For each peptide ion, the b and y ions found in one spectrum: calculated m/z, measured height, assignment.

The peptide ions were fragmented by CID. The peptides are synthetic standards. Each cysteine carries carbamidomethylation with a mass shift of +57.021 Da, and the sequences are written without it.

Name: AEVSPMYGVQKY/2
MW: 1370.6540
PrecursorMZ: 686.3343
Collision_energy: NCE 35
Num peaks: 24
201.087 40 b(2)
300.155 130 b(3)
310.176 130 y(2)
387.187 140 b(4)
438.235 70 y(3)
484.240 50 b(5)
493.244 270 y(8)^2
536.760 100 y(9)^2
537.303 80 y(4)
586.294 589 y(10)^2
594.325 250 y(5)
595.797 999 b(11)^2
615.281 140 b(6)
650.816 200 y(11)^2
757.388 110 y(6)
778.344 160 b(7)
835.365 60 b(8)
888.428 30 y(7)
934.434 150 b(9)
985.481 500 y(8)
1062.492 260 b(10)
1072.513 310 y(9)
1171.582 90 y(10)
1190.587 50 b(11)

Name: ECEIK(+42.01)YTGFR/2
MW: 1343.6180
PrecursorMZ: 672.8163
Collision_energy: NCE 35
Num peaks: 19
290.081 40 b(2)
322.187 50 y(2)
379.209 380 y(3)
419.123 30 b(3)
463.758 20 y(7)^2
480.257 539 y(4)
512.226 10 b(8)^2
528.280 30 y(8)^2
532.207 70 b(4)
608.295 40 y(9)^2
643.320 999 y(5)
702.313 80 b(5)
813.425 729 y(6)
865.376 70 b(6)
926.509 120 y(7)
966.424 60 b(7)
1023.445 20 b(8)
1055.552 110 y(8)
1170.514 30 b(9)

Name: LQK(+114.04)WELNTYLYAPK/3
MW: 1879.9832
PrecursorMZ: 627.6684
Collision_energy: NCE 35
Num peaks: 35
242.150 320 b(2)
242.648 70 b(3)^2
244.166 230 y(2)
315.203 250 y(3)
335.687 30 b(4)^2
377.710 60 y(6)^2
400.208 110 b(5)^2
428.234 60 y(7)^2
456.751 420 b(6)^2
478.266 460 y(4)
484.288 350 b(3)
485.256 200 y(8)^2
513.772 360 b(7)^2
541.798 230 y(9)^2
564.296 509 b(8)^2
591.350 759 y(5)
606.319 50 y(10)^2
645.828 100 b(9)^2
670.367 140 b(4)
699.359 250 y(11)^2
702.370 190 b(10)^2
754.413 999 y(6)
783.901 140 b(11)^2
799.410 420 b(5)
819.420 140 b(12)^2
820.428 969 y(12)^2
855.461 529 y(7)
867.946 40 b(13)^2
884.457 90 y(13)^2
912.494 370 b(6)
969.504 410 y(8)
1026.537 110 b(7)
1082.588 50 y(9)
1127.584 30 b(8)
1211.631 10 y(10)

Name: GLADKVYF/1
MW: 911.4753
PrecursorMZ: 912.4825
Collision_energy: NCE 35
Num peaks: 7
357.177 80 b(4)
485.272 150 b(5)
556.313 90 y(4)
584.340 999 b(6)
671.340 50 y(5)
742.377 50 y(6)
747.404 839 b(7)